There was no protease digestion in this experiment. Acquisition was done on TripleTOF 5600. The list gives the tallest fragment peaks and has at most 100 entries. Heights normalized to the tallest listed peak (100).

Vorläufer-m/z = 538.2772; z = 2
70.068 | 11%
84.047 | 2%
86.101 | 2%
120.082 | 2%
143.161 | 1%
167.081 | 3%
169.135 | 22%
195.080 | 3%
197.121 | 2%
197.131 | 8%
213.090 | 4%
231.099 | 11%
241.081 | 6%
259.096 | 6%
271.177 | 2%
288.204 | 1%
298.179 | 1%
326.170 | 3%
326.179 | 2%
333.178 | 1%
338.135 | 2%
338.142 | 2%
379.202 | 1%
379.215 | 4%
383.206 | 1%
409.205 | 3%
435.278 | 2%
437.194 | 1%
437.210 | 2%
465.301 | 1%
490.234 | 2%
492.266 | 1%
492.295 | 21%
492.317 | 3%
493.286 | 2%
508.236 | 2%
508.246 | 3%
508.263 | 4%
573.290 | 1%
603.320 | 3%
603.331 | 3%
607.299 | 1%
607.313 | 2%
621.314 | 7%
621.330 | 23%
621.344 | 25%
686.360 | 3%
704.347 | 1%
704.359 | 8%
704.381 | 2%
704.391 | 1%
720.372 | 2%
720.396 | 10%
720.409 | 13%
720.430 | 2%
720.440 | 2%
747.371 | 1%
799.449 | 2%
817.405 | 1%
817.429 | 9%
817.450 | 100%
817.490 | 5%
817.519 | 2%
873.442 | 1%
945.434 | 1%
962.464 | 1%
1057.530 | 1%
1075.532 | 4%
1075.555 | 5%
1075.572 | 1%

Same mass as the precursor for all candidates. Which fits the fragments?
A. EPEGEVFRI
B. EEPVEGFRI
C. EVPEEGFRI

B, EEPVEGFRI. Matched b and y ions: 3 for A, 7 for B and 5 for C.

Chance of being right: 0.99
Marked peaks: 288.20: y2+, 435.28: y3+, 492.30: y4+, 621.33: y5+, 720.41: y6+, 817.45: y7+, 259.10: b2+, 271.18: y2-NH3+, 603.32: y5-H2O+, 799.45: y7-H2O+, 241.08: b2-H2O+, 338.14: b3-H2O+, 437.21: b4-H2O+, 231.10: a2+, 169.14: PV-CO internal, 197.13: PV internal, 326.17: EPV internal, 686.36: PVEGFR internal, 70.07: imm P, 120.08: imm F